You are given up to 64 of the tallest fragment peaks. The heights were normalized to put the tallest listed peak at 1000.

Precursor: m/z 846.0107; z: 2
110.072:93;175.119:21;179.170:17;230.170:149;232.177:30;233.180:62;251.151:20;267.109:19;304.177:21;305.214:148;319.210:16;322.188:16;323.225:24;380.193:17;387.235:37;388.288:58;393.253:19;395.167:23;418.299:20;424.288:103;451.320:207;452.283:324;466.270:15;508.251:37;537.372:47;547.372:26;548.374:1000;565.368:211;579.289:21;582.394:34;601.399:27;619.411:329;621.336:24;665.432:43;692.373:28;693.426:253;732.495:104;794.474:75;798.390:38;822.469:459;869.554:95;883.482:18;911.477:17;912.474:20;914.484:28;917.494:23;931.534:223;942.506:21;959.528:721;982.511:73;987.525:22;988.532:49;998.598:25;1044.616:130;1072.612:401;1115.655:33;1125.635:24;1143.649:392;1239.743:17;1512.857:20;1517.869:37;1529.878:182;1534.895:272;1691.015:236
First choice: (+304.21)-FLQEHLAPK(+304.21) (almost certain, 99%)
Chemical formula: C67[13C]14H129N15[15N]4O19; Precursor error: +0.3 ppm; Explained intensity: 81%; Backbone bonds with an ion: 8 of 8; Stretches of unproven order: none
Fragment matches:
Imm-H 110.072
internal HL 251.151
internal EH 267.109
cleaved tag 305.214
internal HLA 322.188
internal EHL 380.193
internal QEH 395.167
a1 424.288
y1 451.320
b1 452.283
internal LQEH 508.251
a2 537.372
y2 548.374
b2 565.368
y3-H2O 601.399
y3 619.411
a3 665.432
b3 693.426
y4 732.495
a4 794.474
b4 822.469
y5 869.554
a5 931.534
b5-NH3 942.506
b5 959.528
y6 998.598
a6 1044.616
b6 1072.612
a7 1115.655
b7-H2O 1125.635
b7 1143.649
y8 1239.743
p 1691.015

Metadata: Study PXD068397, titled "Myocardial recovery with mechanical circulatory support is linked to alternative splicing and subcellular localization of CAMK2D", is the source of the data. The biological source of the sample is Homo sapiens. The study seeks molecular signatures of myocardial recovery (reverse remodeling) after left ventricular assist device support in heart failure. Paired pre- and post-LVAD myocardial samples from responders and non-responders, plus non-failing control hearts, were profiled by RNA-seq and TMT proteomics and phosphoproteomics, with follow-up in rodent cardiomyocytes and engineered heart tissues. The protein sample was treated with trypsin for digestion. Source instrument: Q Exactive HF-X. Note that fragments of known charge are reported as if singly charged.